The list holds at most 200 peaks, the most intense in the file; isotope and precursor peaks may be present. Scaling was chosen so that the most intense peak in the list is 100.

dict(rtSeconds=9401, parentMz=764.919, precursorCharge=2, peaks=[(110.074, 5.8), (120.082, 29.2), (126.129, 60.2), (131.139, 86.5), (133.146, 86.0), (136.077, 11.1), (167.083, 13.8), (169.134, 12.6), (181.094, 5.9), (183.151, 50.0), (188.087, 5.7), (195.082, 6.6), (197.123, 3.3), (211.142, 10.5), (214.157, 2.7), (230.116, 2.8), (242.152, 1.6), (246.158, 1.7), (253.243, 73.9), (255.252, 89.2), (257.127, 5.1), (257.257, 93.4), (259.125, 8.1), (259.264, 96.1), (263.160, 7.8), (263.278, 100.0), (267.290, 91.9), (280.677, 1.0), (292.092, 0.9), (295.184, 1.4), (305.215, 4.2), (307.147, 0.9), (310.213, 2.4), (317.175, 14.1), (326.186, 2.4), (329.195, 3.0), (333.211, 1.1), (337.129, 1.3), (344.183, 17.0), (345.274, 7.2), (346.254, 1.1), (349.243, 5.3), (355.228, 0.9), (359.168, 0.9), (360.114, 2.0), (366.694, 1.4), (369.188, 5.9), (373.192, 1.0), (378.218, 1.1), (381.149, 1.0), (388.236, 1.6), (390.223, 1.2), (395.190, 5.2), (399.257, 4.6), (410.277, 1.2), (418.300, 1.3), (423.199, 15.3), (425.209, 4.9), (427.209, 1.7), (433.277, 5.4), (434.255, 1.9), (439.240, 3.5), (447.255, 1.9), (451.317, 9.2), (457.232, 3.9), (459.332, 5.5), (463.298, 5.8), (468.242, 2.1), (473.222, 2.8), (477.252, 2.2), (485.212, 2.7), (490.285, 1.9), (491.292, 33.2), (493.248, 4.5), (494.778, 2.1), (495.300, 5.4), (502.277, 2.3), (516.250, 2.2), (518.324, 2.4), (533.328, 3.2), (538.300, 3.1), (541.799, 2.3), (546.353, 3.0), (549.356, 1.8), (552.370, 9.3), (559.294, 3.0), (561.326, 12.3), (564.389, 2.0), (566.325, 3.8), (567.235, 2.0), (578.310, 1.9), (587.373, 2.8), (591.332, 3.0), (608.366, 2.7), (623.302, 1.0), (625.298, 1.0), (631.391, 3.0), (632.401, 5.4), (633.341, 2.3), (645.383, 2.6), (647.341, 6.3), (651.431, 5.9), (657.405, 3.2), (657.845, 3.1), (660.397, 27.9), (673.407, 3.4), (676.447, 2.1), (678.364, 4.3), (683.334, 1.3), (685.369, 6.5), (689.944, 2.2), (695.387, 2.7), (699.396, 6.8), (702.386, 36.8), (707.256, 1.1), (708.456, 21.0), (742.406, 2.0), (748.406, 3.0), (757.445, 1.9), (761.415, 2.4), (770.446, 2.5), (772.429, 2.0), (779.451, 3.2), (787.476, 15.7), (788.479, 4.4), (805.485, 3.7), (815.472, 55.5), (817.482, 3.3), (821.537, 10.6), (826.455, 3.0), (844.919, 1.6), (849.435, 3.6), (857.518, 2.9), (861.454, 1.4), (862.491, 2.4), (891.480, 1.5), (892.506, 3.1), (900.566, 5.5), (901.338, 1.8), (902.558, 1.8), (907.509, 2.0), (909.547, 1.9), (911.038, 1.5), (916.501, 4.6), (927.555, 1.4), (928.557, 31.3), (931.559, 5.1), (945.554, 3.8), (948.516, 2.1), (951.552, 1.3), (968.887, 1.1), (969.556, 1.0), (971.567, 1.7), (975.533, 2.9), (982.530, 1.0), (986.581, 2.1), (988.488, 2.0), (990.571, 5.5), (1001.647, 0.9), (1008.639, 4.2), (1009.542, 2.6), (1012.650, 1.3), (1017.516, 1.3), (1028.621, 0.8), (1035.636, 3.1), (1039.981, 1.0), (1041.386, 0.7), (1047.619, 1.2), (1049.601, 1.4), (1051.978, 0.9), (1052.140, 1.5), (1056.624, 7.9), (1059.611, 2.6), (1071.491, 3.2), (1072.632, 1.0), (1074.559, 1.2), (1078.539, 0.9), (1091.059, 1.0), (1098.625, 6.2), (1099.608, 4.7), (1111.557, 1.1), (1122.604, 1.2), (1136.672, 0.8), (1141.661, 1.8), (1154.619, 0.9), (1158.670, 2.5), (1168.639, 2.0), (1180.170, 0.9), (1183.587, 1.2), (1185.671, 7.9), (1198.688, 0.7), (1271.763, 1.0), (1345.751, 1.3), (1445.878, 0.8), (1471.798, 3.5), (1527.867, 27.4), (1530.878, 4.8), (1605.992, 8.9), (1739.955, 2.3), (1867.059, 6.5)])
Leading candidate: [TMTpro]-WPNLIQEPLD
Match confidence: 98%
Calculated monoisotopic mass: 1527.8258 Da
Share of listed intensity explained: 27%
Bond coverage: 6 of 9
Source protein: Tubulointerstitial nephritis antigen-like (Tinagl1, G3H1W4)
Location: 212-221
Neutral mass: 1527.823 Da
Termini: one end was not made by the enzyme
Order not fixed by the main ion series: P2-N3, P8-D10
Matched peaks:
131.139,reporter ion
133.146,reporter ion
126.129,reporter ion
815.472,b4+
702.386,b3+
491.292,b1+
928.557,b5+
344.183,y3+
787.476,a4+
1185.671,b7+
1056.624,b6+
685.369,b3-NH3+
463.298,a1+
900.566,a5+
788.479,a4+ isotope
305.215,cleaved tag
473.222,y4+
1168.639,b7-NH3+
1028.621,a6+

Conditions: The sample analysed here came from Cricetulus griseus. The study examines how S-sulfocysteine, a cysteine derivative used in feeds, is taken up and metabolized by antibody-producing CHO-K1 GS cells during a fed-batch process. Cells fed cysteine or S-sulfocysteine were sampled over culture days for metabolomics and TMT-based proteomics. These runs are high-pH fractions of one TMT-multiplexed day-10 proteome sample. Sample details: run type: fraction series; strain: CHO-K1 GS; material: cells; extract: tryptic peptides, high pH reversed-phase fraction; fraction: fraction 3. Proteins were cut into peptides with trypsin. The mass spectrometer used for acquisition was timsTOF Pro.